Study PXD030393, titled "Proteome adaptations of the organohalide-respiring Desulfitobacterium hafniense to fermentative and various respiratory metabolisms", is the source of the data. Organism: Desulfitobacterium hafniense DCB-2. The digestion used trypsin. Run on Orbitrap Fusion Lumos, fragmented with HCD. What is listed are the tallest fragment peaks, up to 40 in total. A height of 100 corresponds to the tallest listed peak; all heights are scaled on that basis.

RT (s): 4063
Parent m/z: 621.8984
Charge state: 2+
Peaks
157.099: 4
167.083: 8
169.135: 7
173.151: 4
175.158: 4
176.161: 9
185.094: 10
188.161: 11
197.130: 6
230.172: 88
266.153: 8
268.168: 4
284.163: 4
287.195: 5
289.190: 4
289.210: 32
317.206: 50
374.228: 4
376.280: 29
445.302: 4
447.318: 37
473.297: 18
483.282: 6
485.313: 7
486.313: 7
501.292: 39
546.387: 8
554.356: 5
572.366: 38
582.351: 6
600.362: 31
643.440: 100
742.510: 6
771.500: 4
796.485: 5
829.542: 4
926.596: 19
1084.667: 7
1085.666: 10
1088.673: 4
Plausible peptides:
#1 [TMT6plex]-SPSVPVAK[TMT6plex] (prob. 99%)
Formula: C51[13C]8H101N11[15N]2O15; Share of listed intensity explained: 87%; Order not fixed by the main ion series: none
Labelled peaks: 376.280 = y(1) | 447.318 = y(2) | 546.387 = y(3) | 643.440 = y(4) | 742.510 = y(5) | 829.542 = y(6) | 926.596 = y(7) | 317.206 = b(1) | 501.292 = b(3) | 600.362 = b(4) | 796.485 = b(6) | 483.282 = b(3)-H2O | 582.351 = b(4)-H2O | 289.210 = a(1) | 473.297 = a(3) | 572.366 = a(4) | 157.099 = int PS-CO | 167.083 = int PS-H2O | 169.135 = int VP-CO | 185.094 = int PS | 197.130 = int VP | 266.153 = int PSV-H2O | 268.168 = int PVA | 284.163 = int PSV | 230.172 = intact tag